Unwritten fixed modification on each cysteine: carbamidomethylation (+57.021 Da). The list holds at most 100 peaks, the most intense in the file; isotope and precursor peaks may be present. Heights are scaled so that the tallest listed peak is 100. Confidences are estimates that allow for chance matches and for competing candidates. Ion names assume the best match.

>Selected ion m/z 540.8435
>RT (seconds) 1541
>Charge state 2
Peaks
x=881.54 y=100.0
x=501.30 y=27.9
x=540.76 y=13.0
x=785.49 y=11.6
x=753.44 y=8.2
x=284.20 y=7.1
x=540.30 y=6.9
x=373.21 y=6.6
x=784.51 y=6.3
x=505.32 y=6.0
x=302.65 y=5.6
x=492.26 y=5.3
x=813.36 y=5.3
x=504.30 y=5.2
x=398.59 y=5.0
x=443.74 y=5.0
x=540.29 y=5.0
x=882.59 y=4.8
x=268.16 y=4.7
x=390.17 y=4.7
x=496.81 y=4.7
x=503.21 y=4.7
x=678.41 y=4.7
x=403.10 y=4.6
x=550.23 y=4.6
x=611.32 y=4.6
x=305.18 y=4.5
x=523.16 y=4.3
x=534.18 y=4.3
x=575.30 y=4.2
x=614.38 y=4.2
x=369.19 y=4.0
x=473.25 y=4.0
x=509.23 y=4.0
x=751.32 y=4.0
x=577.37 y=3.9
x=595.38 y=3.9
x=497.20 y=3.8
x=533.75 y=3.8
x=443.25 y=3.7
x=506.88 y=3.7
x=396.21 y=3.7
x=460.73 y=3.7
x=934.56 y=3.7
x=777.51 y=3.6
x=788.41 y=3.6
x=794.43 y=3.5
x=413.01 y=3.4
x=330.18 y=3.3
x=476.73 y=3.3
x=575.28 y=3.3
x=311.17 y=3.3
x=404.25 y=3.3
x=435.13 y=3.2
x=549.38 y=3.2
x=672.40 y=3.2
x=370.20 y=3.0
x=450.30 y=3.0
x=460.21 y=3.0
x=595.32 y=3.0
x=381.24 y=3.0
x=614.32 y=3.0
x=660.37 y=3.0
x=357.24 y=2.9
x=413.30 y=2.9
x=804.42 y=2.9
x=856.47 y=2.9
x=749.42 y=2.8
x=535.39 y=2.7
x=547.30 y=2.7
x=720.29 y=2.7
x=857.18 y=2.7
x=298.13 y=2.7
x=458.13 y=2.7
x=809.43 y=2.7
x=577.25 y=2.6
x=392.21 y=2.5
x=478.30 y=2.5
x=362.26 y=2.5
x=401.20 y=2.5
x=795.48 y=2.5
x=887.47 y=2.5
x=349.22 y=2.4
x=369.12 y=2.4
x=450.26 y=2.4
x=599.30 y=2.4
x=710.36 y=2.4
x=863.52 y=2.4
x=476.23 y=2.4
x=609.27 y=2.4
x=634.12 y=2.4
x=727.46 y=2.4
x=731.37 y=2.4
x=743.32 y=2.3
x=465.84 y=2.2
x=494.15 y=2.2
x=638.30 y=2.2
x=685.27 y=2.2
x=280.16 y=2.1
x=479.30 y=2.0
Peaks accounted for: [(305.18, "y3 +TGK"), (404.25, "y4 +V"), (501.30, "y5 +P"), (614.38, "y6 +L"), (727.46, "y7 +L"), (784.51, "y8 +G"), (881.54, "y9 +P"), (505.32, "y10(2+) +K"), (934.56, "b10"), (863.52, "y9-18"), (496.81, "y10-17(2+)"), (280.16, "b3-17"), (450.26, "b5-17"), (268.16, "int PGL"), (284.20, "int GLL"), (478.30, "int PGLLP"), (577.37, "int PGLLPV")]
Hits:
1) AKPGLLPVTGK, secure
Modifications: none | Elemental formula: C50H89N13O13 | Mass error: +2.0 ppm | Matched intensity: 38% | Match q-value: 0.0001 | From protein: Penicillin acylase (CCNA_01077, A0A0H3C741) | Protein positions: 152-162 | Order not fixed by the main ion series: T9-G10

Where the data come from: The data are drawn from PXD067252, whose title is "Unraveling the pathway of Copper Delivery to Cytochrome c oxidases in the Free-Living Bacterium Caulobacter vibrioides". The sample under study is from Caulobacter vibrioides NA1000. Recorded for this sample: strain: NA1000; material: whole cells. Proteins were proteolysed with trypsin. Note that the instrument was timsTOF Pro.